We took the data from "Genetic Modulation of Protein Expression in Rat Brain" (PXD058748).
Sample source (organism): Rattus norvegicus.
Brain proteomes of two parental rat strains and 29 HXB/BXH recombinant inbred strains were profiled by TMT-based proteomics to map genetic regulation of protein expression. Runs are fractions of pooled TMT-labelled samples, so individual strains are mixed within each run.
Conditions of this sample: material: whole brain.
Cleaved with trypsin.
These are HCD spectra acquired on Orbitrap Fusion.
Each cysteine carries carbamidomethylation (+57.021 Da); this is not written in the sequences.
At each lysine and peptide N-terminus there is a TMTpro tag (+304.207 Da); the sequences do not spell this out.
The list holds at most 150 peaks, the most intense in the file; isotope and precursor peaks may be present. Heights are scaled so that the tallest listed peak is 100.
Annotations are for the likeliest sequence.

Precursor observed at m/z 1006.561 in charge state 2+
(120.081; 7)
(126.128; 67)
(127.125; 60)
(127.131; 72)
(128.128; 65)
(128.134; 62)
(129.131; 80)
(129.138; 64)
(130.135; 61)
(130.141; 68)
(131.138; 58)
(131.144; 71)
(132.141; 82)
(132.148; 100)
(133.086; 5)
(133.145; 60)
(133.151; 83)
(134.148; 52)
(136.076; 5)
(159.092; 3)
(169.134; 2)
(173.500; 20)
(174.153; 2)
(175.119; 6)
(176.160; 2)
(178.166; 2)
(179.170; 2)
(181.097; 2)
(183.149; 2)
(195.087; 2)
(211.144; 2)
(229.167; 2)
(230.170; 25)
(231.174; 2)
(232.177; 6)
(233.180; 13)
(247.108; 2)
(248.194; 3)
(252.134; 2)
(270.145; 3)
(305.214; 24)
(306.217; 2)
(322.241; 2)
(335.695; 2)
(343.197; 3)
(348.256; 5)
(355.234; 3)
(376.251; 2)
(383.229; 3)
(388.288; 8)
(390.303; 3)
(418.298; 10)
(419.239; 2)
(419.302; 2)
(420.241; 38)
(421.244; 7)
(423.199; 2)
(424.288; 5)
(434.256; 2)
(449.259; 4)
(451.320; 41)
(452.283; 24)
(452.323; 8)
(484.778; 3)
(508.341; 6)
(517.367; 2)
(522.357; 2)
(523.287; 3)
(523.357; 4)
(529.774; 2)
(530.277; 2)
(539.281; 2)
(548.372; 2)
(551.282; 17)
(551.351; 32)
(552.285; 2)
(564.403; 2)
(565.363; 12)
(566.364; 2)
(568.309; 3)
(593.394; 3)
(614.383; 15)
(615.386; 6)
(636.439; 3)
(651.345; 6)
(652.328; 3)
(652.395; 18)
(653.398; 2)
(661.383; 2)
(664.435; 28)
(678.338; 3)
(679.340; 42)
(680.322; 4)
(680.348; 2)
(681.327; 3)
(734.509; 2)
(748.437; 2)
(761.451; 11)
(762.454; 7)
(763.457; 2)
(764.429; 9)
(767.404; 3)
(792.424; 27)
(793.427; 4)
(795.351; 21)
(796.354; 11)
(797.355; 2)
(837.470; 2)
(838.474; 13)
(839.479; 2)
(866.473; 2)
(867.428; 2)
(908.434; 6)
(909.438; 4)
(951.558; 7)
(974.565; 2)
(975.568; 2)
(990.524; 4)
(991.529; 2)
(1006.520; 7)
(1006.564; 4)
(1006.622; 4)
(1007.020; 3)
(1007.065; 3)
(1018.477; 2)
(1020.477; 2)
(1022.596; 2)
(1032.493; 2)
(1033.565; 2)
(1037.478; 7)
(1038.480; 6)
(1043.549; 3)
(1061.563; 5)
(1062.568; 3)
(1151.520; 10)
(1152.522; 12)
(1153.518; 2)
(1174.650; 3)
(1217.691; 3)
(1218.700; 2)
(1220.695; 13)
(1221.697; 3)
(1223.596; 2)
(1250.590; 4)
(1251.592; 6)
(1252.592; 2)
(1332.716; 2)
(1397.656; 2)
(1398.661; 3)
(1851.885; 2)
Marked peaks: 451.32 = y1 +K, 508.34 = y2 +G, 565.36 = y3 +G, 652.40 = y4 +S, 838.47 = y5 +W, 951.56 = y6 +L, 1022.60 = y7 +A, 1220.70 = y9 +PT, 420.24 = b1 +D, 551.28 = b2 +M, 679.34 = b3 +Q, 792.42 = b4 +L, 990.52 = b6 +PT, 1061.56 = b7 +A, 1174.65 = b8 +L, 1043.55 = b7-18, 523.29 = a2, 651.35 = a3, 764.43 = a4, 1033.57 = a7, 1006.56 = parent^2+, 252.13 = internal PTA-18, 270.15 = internal PTA, 383.23 = internal LPTA, 159.09 = imm. W, 305.21 = cleaved tag, 126.13 = reporter ion, 127.13 = reporter ion, 127.13 = reporter ion, 128.13 = reporter ion, 128.13 = reporter ion, 129.13 = reporter ion, 129.14 = reporter ion, 130.14 = reporter ion, 130.14 = reporter ion, 131.14 = reporter ion, 131.14 = reporter ion, 132.14 = reporter ion, 132.15 = reporter ion, 133.15 = reporter ion, 133.15 = reporter ion, 134.15 = reporter ion, 306.22 = cleaved tag isotope, 421.24 = b1 isotope, 452.32 = y1 isotope, 552.29 = b2 isotope, 566.36 = y3 isotope, 653.40 = y4 isotope, 680.35 = b3 isotope, 793.43 = b4 isotope, 839.48 = y5 isotope, 991.53 = b6 isotope, 1007.07 = parent^2+ isotope, 1062.57 = b7 isotope, 1221.70 = y9 isotope
Best candidate: DMQLPTALWSGGK
Conf.: 0.99
Chemical formula: C78[13C]14H148N18[15N]4O25S
Matched intensity: 75%
Bond coverage: 11 of 12
Protein: Lysosomal acid lipase/cholesteryl ester hydrolase (Lipa, Q64194)
Location: 330-342
Organism: Rattus norvegicus
Residues the ladder does not order: P5-T6
Probable second peptide in the scan: DMEDLENVFYK (2+), giving 614.38 = y2, 680.32 = b3, 761.45 = y3, 795.35 = b4, 908.43 = b5, 974.57 = y5, 1037.48 = b6, 1151.52 = b7, 1250.59 = b8, 1397.66 = b9